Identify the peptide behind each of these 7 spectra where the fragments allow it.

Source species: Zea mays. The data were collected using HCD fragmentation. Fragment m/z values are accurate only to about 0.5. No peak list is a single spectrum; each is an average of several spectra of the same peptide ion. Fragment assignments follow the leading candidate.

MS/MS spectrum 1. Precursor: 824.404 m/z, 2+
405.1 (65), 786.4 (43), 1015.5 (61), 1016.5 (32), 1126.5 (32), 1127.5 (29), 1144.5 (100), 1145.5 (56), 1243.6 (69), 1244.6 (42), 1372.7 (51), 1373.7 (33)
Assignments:
mz,ion
405.1,b3
786.4,y7
1015.5,y9
1016.5,y9 isotope
1144.5,y10
1145.5,y10 isotope
1243.6,y11
1244.6,y11 isotope
1372.7,y12
1373.7,y12 isotope
Proposed sequence: M(ox)QEVENDLQSLGIR, 0.90
Intensity explained: 90%

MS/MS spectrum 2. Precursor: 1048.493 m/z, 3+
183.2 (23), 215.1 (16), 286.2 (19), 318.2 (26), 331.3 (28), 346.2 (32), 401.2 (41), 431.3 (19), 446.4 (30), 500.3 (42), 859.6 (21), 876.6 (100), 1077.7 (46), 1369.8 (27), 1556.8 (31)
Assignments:
mz,ion
318.2,a3
331.3,y3
346.2,b3
446.4,y4
500.3,b5-H2O
859.6,y8-NH3
876.6,y8
1369.8,y12
Proposed sequence: MDVTALDMLQFHWWEYSNPGYLDALK, 0.60

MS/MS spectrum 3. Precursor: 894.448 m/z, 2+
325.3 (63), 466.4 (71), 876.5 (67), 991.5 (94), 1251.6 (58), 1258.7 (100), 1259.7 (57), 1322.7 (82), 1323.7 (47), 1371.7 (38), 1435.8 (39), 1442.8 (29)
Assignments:
mz,ion
325.3,a4
466.4,b5
876.5,y7
991.5,y8
1251.6,y10
1322.7,y11
1323.7,y11 isotope
1435.8,y12
Proposed sequence: PLAALAM(ox)IDEGELDWK, 0.90
Intensity explained: 70%

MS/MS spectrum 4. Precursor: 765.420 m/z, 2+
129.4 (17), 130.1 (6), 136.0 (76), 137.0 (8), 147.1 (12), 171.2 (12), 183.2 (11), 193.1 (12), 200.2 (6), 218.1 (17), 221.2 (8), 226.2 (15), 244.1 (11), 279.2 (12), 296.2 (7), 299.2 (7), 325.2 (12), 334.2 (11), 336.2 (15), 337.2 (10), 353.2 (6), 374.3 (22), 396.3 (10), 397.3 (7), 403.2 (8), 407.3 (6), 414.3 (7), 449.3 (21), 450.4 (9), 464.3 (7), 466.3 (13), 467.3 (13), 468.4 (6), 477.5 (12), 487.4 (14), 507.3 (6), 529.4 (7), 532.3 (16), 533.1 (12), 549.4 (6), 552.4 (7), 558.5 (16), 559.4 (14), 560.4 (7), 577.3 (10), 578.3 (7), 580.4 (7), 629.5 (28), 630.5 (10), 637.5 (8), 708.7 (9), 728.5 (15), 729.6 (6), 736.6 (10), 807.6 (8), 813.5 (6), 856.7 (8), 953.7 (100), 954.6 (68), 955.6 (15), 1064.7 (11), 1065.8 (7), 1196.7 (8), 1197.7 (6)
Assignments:
mz,ion
136.0,imm(Y)
147.1,y1
171.2,b2
200.2,y2-H2O
218.1,y2
299.2,y3-H2O
334.2,b3
374.3,y4
449.3,b4
477.5,y10++
487.4,y5
549.4,a5
558.5,y6
577.3,b5
629.5,y7
630.5,y7 isotope
728.5,y8
729.6,y8 isotope
856.7,y9
953.7,y10
954.6,y10 isotope
1064.7,y11-NH3
1065.8,y11-NH3 isotope
1196.7,y12
1197.7,y12 isotope
Proposed sequence: LGYDQPQVAALGVAK, 0.99
Intensity explained: 58%

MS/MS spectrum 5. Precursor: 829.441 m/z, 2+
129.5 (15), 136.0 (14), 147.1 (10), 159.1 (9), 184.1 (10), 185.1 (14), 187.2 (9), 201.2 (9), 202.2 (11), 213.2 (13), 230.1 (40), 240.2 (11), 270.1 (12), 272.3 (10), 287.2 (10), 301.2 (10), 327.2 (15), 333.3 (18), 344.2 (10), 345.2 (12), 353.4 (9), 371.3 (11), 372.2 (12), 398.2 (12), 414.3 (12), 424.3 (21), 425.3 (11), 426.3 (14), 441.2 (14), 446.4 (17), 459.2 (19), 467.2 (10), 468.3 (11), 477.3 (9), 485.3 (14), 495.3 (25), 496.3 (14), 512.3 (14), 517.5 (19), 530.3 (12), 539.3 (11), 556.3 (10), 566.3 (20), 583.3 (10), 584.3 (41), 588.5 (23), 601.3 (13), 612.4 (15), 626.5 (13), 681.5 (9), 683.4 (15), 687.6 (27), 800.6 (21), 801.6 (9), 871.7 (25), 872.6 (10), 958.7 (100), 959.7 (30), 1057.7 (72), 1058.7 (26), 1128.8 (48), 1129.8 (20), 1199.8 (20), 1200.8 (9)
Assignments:
mz,ion
147.1,y1
202.2,a2
213.2,b2-NH3
230.1,b2
270.1,b3-NH3
287.2,b3
327.2,b4-NH3
333.3,y3
344.2,b4
441.2,b5-H2O
446.4,y4
459.2,b5
512.3,b6-H2O
517.5,y5
530.3,b6
583.3,b7-H2O
584.3,b7-NH3
588.5,y6
601.3,b7
683.4,b8-NH3
687.6,y7
800.6,y8
801.6,y8 isotope
871.7,y9
872.6,y9 isotope
958.7,y10
959.7,y10 isotope
1057.7,y11
1058.7,y11 isotope
1128.8,y12
1129.8,y12 isotope
1199.8,y13
1200.8,y13 isotope
Proposed sequence: NDGGDAAVSAIVAALSVK, 0.99
Intensity explained: 66%

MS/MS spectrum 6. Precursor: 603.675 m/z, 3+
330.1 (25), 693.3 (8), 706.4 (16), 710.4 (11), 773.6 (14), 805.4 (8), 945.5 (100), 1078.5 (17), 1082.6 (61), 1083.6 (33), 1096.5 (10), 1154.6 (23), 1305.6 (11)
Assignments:
mz,ion
945.5,y9
1082.6,y10
1083.6,y10 isotope
Proposed sequence: NLLESVAHSIAEATLLK, 0.60

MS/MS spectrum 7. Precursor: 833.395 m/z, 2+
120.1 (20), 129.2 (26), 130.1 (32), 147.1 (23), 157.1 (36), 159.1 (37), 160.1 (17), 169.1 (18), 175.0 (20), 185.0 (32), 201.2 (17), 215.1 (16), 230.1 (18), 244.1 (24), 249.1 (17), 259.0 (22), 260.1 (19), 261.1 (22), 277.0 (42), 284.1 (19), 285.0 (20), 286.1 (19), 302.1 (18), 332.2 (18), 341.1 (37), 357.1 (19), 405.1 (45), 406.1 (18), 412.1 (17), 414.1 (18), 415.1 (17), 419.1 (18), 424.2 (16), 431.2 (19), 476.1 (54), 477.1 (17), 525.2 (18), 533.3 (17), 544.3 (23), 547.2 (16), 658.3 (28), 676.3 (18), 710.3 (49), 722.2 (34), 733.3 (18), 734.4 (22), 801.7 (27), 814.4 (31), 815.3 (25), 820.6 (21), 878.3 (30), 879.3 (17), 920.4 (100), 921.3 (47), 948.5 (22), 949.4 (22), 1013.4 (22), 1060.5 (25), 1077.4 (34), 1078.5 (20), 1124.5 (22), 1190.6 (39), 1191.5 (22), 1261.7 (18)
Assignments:
mz,ion
120.1,a1
147.1,y1
244.1,y2-NH3
249.1,a2
259.0,b2-H2O
261.1,y2
277.0,b2
332.2,y3
405.1,b3
476.1,b4
477.1,b4 isotope
722.2,y6
814.4,b7-NH3
948.5,y8
1060.5,y9-NH3
1077.4,y9
1078.5,y9 isotope
1190.6,y10
1191.5,y10 isotope
1261.7,y11
Proposed sequence: M(ox)EQALELLNEM(ox)ANK, 0.99
Intensity explained: 34%